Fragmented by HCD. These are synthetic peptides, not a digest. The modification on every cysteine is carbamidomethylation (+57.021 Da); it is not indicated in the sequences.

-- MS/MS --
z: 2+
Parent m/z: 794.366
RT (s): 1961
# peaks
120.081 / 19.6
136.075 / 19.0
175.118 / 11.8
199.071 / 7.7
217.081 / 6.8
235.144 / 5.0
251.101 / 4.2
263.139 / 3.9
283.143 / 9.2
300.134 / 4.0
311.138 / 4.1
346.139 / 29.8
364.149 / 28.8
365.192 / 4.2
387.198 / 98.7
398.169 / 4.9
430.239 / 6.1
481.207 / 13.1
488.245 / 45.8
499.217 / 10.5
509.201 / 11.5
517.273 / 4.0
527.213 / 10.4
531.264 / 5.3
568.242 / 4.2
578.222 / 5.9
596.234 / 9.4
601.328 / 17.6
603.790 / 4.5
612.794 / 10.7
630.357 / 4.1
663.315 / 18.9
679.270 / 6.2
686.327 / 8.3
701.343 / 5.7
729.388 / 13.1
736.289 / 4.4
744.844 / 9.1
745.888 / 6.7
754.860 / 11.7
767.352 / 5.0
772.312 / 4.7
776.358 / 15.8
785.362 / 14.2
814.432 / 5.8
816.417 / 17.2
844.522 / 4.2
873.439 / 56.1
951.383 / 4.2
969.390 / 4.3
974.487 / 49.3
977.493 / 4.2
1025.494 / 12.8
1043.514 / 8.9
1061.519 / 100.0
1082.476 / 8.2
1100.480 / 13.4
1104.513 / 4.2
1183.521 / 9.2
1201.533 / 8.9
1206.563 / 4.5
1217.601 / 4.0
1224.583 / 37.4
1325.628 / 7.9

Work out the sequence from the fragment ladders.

The 2+ precursor ion, m/z 794.366, has neutral mass 1586.717 Da.

y series from the C-terminal end, starting value H2O + H+ (19.018):
y1 175.118: +156.100 = R
y3 387.198: +212.080 = perhaps D + P (order unknown)
y4 488.245: +101.047 = T
y5 601.328: +113.083 = L/I
y6 729.388: +128.060 = Q
y7 816.417: +87.029 = S
y8 873.439: +57.022 = G
y9 974.487: +101.048 = T
y10 1061.519: +87.032 = S
y11 1224.583: +163.064 = Y
Delta mass, final y ion to intact peptide (MH+): 363.14 = an unresolved gap

b ions read from the N-terminal end; the starting point is a proton (1.007):
b2 217.081: +216.074 = perhaps D + T, or E + S (order unknown)
b3 364.149: +147.068 = F
b4 527.213: +163.064 = Y
b 772.312: +245.099 = perhaps M + N (order unknown)
b 1100.480: +328.168 = an unresolved gap
b 1201.533: +101.053 = T
From: last b ion; to: whole peptide (MH+ - H2O); difference: 368.18 = an unresolved gap

Result: [216.074 Da]FYSTGSQLT[212.080 Da]R, incomplete where a mass is shown. L is written for L/I.

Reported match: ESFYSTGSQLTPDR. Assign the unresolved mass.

216.074 Da is ES, whose residues add up to 216.075.
212.080 Da is PD, whose residues add up to 212.080.
The whole peptide comes to 1586.721 Da, against 1586.717 measured.

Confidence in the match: confident, 99%
Peak annotations:
mz,ion
1061.519,y10+
387.198,y3+
873.439,y8+
974.487,y9+
488.245,y4+
1224.583,y11+
346.139,b3-H2O+
364.149,b3+
120.081,immonium F
136.075,immonium Y
601.328,y5+
816.417,y7+
785.362,p-H2O++
1100.480,b10+
729.388,y6+
175.118,y1+
509.201,b4-H2O+
612.794,y11++
499.217,a4+
527.213,b4+
596.234,b5-H2O+
1183.521,b11-H2O+
283.143,internal FY-CO
1043.514,y10-H2O+
1201.533,b11+
686.327,y12++
1082.476,b10-H2O+
199.071,b2-H2O+
217.081,b2+
531.264,y10++
398.169,internal SFY
772.312,b7+
1206.563,y11-H2O+
603.790,y11-H2O++
969.390,b9-H2O+
251.101,internal YS
311.138,internal FY